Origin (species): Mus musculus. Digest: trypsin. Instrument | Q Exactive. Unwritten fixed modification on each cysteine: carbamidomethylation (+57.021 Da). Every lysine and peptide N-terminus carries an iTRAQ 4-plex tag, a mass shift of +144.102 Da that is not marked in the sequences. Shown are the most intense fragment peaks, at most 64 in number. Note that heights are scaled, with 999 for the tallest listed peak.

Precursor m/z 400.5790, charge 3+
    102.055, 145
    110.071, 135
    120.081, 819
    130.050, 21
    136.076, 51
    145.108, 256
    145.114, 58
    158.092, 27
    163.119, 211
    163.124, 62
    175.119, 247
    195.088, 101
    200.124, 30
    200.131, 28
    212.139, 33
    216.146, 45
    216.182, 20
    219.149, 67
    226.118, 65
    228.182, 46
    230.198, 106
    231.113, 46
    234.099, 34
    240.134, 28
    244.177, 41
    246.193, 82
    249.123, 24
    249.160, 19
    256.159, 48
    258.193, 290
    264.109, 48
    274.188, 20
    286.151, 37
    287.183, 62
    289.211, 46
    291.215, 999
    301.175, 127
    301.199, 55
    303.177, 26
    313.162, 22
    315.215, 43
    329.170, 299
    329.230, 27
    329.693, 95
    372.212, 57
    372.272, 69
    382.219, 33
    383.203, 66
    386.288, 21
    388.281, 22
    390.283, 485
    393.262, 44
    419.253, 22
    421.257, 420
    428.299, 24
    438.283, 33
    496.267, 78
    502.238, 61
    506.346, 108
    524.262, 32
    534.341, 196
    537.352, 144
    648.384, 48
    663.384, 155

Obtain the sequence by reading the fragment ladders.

The 3+ precursor at m/z 400.5790 corresponds to a neutral mass of 1198.715 Da.

y series read C-terminus first; origin at water plus a proton (19.018):
y1 291.215: +272.197 = K(+144.10)
y2 390.283: +99.068 = V
y3 537.352: +147.069 = F
Spacing between the final y ion and MH+: 662.37 = an unassigned stretch

Stepping through the b ions from the N-terminus, beginning from a proton (1.007):
b1 258.193: +257.186 = L/I with the terminal +144.10
b2 421.257: +163.064 = Y
b3 534.341: +113.084 = L/I
b4 663.384: +129.043 = E
Subtract the last b ion from the whole peptide (MH+, less water): 518.33 = an unassigned stretch

So the match is LYIEFVK, and its mass works out to 1198.721 Da. The masses do not tell L from I, so that choice is not read from the ladders.

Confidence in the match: confident
Peaks accounted for:
immonium E	102.055
immonium F	120.081
immonium Y	136.076
intact tag	145.108
a1	230.198
b1	258.193
y1-NH3	274.188
y1	291.215
y2-H2O	372.272
y2	390.283
a2	393.262
b2	421.257
a3	506.346
b3	534.341
y3	537.352
y4-H2O	648.384
b4	663.384